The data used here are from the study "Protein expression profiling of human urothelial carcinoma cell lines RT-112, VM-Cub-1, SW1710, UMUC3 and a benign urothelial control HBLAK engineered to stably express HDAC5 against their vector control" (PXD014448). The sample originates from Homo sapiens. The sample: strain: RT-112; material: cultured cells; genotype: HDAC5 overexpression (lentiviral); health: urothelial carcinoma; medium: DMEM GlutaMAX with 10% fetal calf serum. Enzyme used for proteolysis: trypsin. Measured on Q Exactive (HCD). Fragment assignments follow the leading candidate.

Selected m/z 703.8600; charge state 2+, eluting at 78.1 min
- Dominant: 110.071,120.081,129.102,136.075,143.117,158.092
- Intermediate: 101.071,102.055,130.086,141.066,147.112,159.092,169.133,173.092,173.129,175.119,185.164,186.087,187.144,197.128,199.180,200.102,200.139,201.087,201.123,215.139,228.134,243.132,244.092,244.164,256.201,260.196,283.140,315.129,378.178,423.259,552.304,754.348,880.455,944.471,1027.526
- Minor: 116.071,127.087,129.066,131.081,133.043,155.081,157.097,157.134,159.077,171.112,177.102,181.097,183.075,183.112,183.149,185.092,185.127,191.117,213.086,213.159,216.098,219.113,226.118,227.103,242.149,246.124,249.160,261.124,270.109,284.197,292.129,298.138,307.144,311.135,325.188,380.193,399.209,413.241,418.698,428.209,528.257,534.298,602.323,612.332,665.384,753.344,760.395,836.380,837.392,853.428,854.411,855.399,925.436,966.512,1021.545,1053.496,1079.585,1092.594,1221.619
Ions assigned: {"101.07": "Q immonium", "102.06": "E immonium", "129.10": "y1-H2O", "130.09": "y1-NH3", "136.08": "Y immonium", "147.11": "y1", "158.09": "a2", "186.09": "b2", "260.20": "y2", "315.13": "b3", "423.26": "y3", "428.21": "internal ADQI", "552.30": "y4", "665.38": "y5", "1021.55": "y8", "1092.59": "y9"}
Peptide matches:
* (cam)-GAEADQIIEYLK: 70%
Neutral mass: 1405.705 Da